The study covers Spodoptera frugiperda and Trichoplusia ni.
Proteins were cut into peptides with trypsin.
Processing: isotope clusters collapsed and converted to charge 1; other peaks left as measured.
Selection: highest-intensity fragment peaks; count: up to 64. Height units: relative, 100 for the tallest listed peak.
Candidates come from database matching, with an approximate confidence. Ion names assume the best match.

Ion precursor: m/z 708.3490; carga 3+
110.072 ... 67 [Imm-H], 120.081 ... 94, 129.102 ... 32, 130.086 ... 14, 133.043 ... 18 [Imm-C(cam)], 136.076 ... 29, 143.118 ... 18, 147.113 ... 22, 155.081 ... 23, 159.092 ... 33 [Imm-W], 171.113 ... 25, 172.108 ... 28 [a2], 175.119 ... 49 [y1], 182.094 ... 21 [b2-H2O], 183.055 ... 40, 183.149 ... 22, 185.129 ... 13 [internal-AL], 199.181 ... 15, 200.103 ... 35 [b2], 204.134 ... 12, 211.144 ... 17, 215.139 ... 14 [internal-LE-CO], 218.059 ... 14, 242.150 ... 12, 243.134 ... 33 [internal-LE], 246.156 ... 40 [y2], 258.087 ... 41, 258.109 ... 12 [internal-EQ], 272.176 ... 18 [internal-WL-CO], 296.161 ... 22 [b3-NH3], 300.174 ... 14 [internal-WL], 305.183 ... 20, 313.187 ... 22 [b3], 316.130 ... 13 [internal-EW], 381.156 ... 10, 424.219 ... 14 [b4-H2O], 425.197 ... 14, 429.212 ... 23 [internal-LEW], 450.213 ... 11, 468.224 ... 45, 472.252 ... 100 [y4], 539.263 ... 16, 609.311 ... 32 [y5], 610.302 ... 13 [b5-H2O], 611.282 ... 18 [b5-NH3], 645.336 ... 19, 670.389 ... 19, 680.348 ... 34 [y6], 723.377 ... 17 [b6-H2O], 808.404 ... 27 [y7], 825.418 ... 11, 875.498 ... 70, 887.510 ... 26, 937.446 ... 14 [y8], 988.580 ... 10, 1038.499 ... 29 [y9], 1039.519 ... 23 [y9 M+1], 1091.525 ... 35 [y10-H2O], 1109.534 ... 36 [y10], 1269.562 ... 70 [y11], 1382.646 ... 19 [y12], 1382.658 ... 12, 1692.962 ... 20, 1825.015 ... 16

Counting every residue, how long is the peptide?
18 amino acid residues.

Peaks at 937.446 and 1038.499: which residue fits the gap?
A gap of 101.053 fits threonine (T), residue mass 101.048.

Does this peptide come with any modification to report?
Yes, the following: carbamidomethylation on C8.

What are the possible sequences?
1. QALEWLIC[+57.0215]ATEQAHPEAR - 99%

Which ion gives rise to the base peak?
m/z 472.252 is labelled y4, which refers to the last 4 residues (PEAR), charge 1+.

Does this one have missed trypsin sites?
No missed cleavages.

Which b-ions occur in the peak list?
b2 and b3.